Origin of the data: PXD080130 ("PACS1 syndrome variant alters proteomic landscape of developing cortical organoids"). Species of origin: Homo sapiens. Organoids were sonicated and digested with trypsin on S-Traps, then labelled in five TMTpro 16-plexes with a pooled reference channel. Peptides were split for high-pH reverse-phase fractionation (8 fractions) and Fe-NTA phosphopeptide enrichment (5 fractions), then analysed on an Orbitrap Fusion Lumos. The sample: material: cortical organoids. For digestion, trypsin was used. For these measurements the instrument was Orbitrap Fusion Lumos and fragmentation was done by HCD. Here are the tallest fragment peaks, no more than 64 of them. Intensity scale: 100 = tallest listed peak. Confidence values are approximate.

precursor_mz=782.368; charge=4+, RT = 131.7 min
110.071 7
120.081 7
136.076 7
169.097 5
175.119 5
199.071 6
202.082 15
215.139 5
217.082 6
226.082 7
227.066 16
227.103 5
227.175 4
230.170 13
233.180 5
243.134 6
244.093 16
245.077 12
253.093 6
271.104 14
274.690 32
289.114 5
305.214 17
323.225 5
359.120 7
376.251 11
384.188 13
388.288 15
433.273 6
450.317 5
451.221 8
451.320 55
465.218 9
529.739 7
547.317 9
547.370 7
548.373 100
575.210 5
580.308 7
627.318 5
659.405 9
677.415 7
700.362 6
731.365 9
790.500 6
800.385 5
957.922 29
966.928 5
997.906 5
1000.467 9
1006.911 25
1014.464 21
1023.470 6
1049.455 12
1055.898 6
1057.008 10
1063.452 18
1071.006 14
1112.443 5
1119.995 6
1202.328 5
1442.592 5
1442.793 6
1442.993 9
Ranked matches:
  [TMTpro]-AGNS[Phospho]DS[Phospho]EEDDANGRVELILEPK[TMTpro] (90%)
Modified residues: a TMTpro tag on the N-terminus, phosphorylation on S4, phosphorylation on S6 and a TMTpro tag on K22; Calculated monoisotopic mass: 3125.4452 Da; Matched intensity: 52%; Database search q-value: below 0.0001; Neutral mass: 3125.443 Da; Stretches of unproven order: S4-E16
Ion assignments:
mz,ion
215.139,EL-CO internal
217.082,ED-CO internal
227.066,ED-H2O internal
227.103,EP internal
227.175,LI internal
243.134,EL internal
245.077,ED internal
274.690,y2++
305.214,whole tag
376.251,b1
433.273,b2
451.320,y1
547.317,b3
548.373,y2
659.405,y3-H2O
677.415,y3
731.365,b5-H3PO4
790.500,y4
1006.911,b16-H3PO4++
1055.898,b16++
1063.452,b17-H3PO4++
1112.443,b17++
1119.995,b18-H3PO4++